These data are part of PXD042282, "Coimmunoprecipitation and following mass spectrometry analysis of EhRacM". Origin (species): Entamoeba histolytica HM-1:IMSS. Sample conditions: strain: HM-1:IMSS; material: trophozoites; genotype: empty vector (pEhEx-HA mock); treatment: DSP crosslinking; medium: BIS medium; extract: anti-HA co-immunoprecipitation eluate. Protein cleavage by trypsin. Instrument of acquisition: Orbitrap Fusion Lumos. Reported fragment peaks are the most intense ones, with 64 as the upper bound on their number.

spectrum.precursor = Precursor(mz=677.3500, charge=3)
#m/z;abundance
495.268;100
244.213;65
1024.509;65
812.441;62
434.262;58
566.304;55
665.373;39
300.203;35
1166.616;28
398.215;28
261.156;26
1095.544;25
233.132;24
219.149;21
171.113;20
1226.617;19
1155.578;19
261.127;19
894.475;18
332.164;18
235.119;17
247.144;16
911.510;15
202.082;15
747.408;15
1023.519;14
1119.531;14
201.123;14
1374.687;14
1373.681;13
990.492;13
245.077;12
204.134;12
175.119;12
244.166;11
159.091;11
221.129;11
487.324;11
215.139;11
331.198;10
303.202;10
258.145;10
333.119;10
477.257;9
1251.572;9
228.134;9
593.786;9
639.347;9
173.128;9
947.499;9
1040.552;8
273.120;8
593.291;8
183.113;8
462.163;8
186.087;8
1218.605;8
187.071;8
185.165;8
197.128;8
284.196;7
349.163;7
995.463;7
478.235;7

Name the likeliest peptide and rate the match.
LGISNATFADEVFVAPHNK
Chance of being right: 99%

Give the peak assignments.
495.268 is y4+, 812.441 is y7+, 566.304 is y5+, 665.373 is y6+, 398.215 is y3+, 261.156 is y2+, 219.149 is internal-VF-CO, 171.113 is b2+, 1226.617 is y11+, 1155.578 is y10+, 894.475 is y8-NH3+, 235.119 is internal-PH, 247.144 is internal-VF, 911.510 is y8+, 202.082 is internal-SN, 1023.519 is y9-NH3+, 1119.531 is b11+, 201.123 is internal-IS, 1374.687 is y12+ M+1, 1373.681 is y12+, 990.492 is b10+, 245.077 is internal-DE, 258.145 is internal-GIS, 477.257 is y4-H2O+, 639.347 is b7-H2O+, 173.128 is internal-IS-CO, 1040.552 is y9+, 273.120 is internal-SNA, 183.113 is internal-IS-H2O, 186.087 is internal-NA, 1218.605 is b12+, 187.071 is internal-AD, 284.196 is b3+, 349.163 is internal-PHN

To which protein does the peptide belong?
Shwachman-Bodian-Diamond family protein (EHI_151360, C4LSH8), residues 35 to 53.

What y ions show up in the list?
y2, y3, y4, y5, y6, y7, y8, y9, y10, y11 and y12.

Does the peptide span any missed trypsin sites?
Missed cleavages: none.